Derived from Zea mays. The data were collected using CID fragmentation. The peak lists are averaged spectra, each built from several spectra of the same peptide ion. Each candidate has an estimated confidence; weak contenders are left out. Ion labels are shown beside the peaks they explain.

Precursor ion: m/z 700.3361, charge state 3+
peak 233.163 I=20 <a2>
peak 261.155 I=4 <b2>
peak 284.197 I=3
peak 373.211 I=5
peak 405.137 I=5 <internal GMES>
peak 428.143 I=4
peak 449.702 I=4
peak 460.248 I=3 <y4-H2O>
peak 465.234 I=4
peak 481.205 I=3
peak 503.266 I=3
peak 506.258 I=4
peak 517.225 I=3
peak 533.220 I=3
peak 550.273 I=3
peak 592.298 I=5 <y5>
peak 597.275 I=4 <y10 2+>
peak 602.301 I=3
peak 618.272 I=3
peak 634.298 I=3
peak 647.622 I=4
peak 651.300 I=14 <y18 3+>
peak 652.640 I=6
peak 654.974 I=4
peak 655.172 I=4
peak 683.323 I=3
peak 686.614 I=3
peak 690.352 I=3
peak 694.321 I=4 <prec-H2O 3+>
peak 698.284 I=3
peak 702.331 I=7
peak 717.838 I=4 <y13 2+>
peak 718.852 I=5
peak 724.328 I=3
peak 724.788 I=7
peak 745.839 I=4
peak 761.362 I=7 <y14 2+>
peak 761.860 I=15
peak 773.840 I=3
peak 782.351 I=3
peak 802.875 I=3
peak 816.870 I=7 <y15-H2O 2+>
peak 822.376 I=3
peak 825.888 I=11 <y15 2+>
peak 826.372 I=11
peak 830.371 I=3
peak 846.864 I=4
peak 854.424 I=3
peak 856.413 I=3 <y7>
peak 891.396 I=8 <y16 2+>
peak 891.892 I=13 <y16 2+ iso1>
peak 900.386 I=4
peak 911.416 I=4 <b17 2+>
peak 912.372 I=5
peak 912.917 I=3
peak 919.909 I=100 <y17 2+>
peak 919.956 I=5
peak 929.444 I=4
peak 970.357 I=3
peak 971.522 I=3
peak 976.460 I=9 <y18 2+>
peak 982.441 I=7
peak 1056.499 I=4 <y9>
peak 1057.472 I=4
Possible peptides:
1. FIGMESAGIHEATYNSIMK, probability 0.99
Molecular formula: C92H143N23O29S2 | Calculated monoisotopic mass: 2097.9863 Da | Matched intensity: 55%